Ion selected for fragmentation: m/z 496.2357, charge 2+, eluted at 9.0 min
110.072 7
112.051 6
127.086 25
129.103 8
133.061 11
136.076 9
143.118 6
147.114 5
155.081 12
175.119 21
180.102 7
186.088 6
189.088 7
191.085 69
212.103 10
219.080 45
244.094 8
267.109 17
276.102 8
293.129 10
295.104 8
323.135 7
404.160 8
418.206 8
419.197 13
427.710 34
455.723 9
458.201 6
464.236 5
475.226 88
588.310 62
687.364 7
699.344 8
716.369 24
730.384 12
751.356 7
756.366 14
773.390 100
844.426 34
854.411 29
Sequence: M[+15.9949]AGQLGNER 0.99
Mods: oxidation on M1; Calculated mass: 990.4553 Da; Precursor mass error: +1.6 ppm; Intensity explained: 69%; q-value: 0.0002; Order taken from the database: N7-E8
Labelled peaks:
b2-CH4SO+	155.08
y1+	175.12
internal-GQ	186.09
a2+	191.09
b3-CH4SO+	212.10
b2+	219.08
internal-NE	244.09
b3+	276.10
b4+	404.16
y3+	418.21
y4-NH3+	458.20
p-CH4SO++	464.24
y4+	475.23
y5+	588.31
y6-NH3+	699.34
y6+	716.37
y7-NH3+	756.37
y7+	773.39
y8+	844.43

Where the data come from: Enzyme used for proteolysis: trypsin. Fragmentation: HCD; instrument: Orbitrap Exploris 240.